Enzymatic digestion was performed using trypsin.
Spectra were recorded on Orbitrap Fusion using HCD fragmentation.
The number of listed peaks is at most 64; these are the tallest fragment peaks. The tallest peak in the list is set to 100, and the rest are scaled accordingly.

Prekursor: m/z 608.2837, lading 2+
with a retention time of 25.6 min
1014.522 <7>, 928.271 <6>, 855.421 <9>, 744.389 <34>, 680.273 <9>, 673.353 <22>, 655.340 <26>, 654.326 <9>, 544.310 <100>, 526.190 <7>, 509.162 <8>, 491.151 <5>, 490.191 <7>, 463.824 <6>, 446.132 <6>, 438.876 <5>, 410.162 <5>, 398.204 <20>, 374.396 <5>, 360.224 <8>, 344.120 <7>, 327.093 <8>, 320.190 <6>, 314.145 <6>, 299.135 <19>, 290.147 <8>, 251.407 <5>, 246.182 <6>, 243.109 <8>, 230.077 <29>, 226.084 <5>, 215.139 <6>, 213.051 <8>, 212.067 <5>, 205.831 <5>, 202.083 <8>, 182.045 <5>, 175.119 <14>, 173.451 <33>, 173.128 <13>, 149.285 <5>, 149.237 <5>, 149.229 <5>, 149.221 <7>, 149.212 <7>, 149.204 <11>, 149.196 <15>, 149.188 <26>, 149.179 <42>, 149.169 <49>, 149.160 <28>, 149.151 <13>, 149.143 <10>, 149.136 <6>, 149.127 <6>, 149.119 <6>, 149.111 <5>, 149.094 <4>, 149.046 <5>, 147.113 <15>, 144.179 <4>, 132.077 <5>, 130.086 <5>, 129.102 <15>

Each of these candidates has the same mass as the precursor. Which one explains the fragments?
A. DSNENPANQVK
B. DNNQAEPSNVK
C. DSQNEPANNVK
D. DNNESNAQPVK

B (DNNQAEPSNVK).

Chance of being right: 99%
Labelled peaks:
147.113	y1
246.182	y2
360.224	y3
544.310	y5
673.353	y6
744.389	y7
230.077	b2
344.120	b3
129.102	y1-H2O
130.086	y1-NH3
655.340	y6-H2O
855.421	y8-NH3
212.067	b2-H2O
213.051	b2-NH3
327.093	b3-NH3
526.190	b5-NH3
202.083	a2
299.135	int PSN
314.145	int NQA
398.204	int PSNV